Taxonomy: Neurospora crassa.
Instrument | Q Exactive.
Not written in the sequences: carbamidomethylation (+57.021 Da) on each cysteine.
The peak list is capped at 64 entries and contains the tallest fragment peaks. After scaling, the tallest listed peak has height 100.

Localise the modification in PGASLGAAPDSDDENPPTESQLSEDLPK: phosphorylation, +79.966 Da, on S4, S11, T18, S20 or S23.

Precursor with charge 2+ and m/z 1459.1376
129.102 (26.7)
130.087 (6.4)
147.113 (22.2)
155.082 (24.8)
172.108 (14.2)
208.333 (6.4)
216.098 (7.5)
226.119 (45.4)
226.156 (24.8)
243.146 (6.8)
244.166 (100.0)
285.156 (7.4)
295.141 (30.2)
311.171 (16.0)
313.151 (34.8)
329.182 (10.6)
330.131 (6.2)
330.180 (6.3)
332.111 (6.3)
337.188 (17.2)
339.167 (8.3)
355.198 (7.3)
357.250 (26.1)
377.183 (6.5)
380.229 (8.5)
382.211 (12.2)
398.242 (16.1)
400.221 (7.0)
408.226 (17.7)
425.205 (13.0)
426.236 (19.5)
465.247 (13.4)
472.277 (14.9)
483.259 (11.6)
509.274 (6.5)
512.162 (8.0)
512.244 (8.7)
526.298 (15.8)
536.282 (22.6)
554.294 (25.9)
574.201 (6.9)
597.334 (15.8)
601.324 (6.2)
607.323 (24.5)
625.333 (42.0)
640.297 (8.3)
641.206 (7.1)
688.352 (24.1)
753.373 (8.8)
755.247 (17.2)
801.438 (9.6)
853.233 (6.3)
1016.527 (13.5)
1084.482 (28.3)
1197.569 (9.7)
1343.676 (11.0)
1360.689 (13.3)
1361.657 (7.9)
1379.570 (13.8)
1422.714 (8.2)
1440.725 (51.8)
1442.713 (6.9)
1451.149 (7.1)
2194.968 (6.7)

Looking at b4 at 313.151, b7 at 554.294 and b8 at 625.333, the match is with S11, not with S4. S11, not T18, is consistent with y12 at 1343.676 and y13 at 1440.725. The fragment evidence, y9 at 1016.527, y12 at 1343.676 and y13 at 1440.725, agrees with S11 but not with S20. The modified site is S11, giving PGASLGAAPDS[Phospho]DDENPPTESQLSEDLPK.

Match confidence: 99%
Explained peaks: 147.113 y1 +K | 244.166 y2 +P | 357.250 y3 +L | 472.277 y4 +D | 601.324 y5 +E | 688.352 y6 +S | 801.438 y7 +L | 1016.527 y9 +SQ | 1343.676 y12 +PTE | 1440.725 y13 +P | 155.082 b2 +PG | 226.119 b3 +A | 313.151 b4 +S | 426.236 b5 +L | 483.259 b6 +G | 554.294 b7 +A | 625.333 b8 +A | 129.102 y1-18 | 130.087 y1-17 | 226.156 y2-18 | 1422.714 y13-18 | 2194.968 y20-98 | 295.141 b4-18 | 408.226 b5-18 | 465.247 b6-18 | 536.282 b7-18 | 607.323 b8-18 | 1379.570 b15-98 | 285.156 a4 | 398.242 a5 | 526.298 a7 | 597.334 a8 | 216.098 internal SQ | 311.171 internal SQL-18 | 329.182 internal SQL | 332.111 internal SED | 425.205 internal PPTE | 640.297 internal PPTESQ